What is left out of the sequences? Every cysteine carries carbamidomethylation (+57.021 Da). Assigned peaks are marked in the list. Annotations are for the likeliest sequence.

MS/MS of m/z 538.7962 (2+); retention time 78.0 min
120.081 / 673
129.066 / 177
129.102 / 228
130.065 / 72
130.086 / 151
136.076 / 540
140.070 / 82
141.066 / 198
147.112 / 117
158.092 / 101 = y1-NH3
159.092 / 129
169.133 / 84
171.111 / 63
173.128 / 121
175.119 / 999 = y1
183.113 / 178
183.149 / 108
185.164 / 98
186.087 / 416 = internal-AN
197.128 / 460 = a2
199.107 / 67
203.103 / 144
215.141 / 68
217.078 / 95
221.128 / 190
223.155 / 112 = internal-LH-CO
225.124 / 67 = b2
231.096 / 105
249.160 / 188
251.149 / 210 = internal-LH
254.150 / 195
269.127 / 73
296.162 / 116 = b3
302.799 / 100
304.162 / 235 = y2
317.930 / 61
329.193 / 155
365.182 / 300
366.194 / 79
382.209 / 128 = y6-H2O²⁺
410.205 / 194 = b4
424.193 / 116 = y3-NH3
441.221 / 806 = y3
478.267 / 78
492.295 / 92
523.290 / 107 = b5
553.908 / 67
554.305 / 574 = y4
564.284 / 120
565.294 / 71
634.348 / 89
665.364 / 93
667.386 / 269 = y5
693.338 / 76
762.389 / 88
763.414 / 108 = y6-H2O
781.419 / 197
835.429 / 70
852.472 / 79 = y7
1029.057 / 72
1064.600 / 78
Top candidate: (pyro)-QIANLLHER (very high)
Mods: cyclisation to pyroglutamate on the N-terminus | Formula: C47H77N15O14 | Bond coverage: 7 of 8 | Protein: GTP pyrophosphokinase (relA, B4EUF3) | Position in protein: 213-221 | Protein's organism: Proteus mirabilis | Precursor neutral mass: 1075.578 Da

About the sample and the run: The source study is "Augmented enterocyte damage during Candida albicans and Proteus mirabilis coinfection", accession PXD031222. The study covers Candida albicans and Proteus mirabilis HI4320. Sample details: strain: HI4320; medium: KBM cell culture medium; treatment: none (unconditioned medium); time: 5 h. Digested with trypsin. Instrument | Q Exactive HF.